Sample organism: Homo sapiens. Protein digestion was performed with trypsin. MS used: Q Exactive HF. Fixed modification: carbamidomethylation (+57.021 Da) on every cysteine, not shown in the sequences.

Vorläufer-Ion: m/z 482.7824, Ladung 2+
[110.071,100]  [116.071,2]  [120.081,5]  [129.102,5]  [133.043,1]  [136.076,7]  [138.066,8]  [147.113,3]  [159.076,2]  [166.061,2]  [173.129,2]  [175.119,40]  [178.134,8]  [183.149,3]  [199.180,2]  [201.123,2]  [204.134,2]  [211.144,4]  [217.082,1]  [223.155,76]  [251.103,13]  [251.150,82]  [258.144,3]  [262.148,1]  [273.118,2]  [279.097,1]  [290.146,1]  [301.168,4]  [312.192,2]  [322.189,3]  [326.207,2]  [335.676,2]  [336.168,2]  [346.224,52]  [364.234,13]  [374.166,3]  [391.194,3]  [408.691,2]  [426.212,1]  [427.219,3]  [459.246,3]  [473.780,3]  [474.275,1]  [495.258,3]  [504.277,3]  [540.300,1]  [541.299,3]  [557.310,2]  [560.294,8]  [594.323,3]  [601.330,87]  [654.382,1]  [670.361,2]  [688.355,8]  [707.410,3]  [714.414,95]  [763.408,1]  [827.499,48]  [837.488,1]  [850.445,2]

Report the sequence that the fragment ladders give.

The neutral mass of the precursor (m/z 482.7824, 2+) is 963.550 Da.

y ladder as read from the C-terminus, with water plus a proton (19.018) as the base:
y1 175.119: +156.101 = R
y2 290.146: +115.027 = D
y3 391.194: +101.048 = T
y4 504.277: +113.083 = L/I
y5 601.330: +97.053 = P
y6 714.414: +113.084 = L/I
y7 827.499: +113.085 = L/I
The gap from the last y ion to the whole peptide (MH+) is 137.06, which corresponds to H

Stepping through the b ions from the N-terminus, beginning from a proton (1.007):
b2 251.150: +250.143 = maybe H + L/I; order not shown
b3 364.234: +113.084 = L/I

Match = HLLPLTDR, mass (calc.) = 963.550 Da. The masses do not tell L from I, so that choice is not read from the ladders.

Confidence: 99%
Matched peaks: 110.07 H immonium; 175.12 y1; 183.15 internal LP-CO; 211.14 internal LP; 217.08 internal TD; 223.16 a2; 251.15 b2; 273.12 y2-NH3; 290.15 y2; 301.17 y5^2; 312.19 internal PLT; 346.22 b3-H2O; 364.23 b3; 374.17 y3-NH3; 391.19 y3; 427.22 internal PLTD; 473.78 precursor-H2O^2; 504.28 y4; 601.33 y5; 714.41 y6; 827.50 y7